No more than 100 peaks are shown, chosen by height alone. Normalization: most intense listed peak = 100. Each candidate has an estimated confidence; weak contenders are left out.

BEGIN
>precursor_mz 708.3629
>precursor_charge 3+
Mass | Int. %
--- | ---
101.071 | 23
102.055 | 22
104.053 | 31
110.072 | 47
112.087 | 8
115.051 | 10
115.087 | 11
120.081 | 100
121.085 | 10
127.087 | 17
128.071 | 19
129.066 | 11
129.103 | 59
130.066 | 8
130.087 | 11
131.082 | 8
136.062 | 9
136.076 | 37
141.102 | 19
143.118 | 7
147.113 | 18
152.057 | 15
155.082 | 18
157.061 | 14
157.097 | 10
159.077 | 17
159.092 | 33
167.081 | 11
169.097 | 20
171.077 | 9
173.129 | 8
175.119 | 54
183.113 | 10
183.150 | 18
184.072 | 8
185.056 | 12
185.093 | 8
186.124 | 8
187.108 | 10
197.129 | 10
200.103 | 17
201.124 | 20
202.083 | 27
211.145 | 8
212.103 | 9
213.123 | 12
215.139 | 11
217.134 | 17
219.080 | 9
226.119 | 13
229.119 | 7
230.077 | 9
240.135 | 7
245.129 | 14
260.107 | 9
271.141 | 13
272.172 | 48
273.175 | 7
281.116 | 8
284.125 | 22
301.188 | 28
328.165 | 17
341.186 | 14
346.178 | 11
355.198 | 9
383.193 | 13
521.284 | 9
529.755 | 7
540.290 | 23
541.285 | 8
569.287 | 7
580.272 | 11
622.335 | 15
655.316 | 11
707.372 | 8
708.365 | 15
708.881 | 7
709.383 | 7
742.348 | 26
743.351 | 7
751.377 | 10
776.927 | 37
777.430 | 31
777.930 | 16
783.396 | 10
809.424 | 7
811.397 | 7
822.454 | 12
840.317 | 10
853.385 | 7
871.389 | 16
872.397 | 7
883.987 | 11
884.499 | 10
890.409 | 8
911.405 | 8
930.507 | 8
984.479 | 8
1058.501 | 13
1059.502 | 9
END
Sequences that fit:
1) AGAIAPADVWIPAGNTGMEPGK	very likely, 90%
Mods: none
Chemical formula: C94H147N25O29S
Calculated mass: 2122.0517 Da
Error: +7.1 ppm
Explained intensity: 21%
Taxon: Neurospora crassa
Measured neutral mass: 2122.067 Da
Stretches of unproven order: A1-G2, I4-I11, P12-A13, G14-E19, P20-G21
Peak annotations: 101.071: a(2); 102.055: imm. E; 104.053: imm. M; 129.066: b(2); 129.103: y(1)-H2O; 130.087: y(1)-NH3; 147.113: y(1); 159.092: imm. W; 186.124: y(2)-H2O; 187.108: y(2)-NH3; 200.103: b(3); 301.188: y(3); 529.755: y(11)++; 708.365: precursor+++; 890.409: y(9); 1058.501: y(11); 1059.502: y(11) 13C

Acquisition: Species of origin: Neurospora crassa. Conditions of this sample: strain: FGSC 2489; genotype: wild type; medium: Vogel's salts, pre-grown on 2% sucrose; treatment: D-glucose; dose: 2 mM; time: 2 minute; extract: IMAC phosphopeptide enrichment. Proteins were cut into peptides with trypsin. Analysis was carried out on Q Exactive.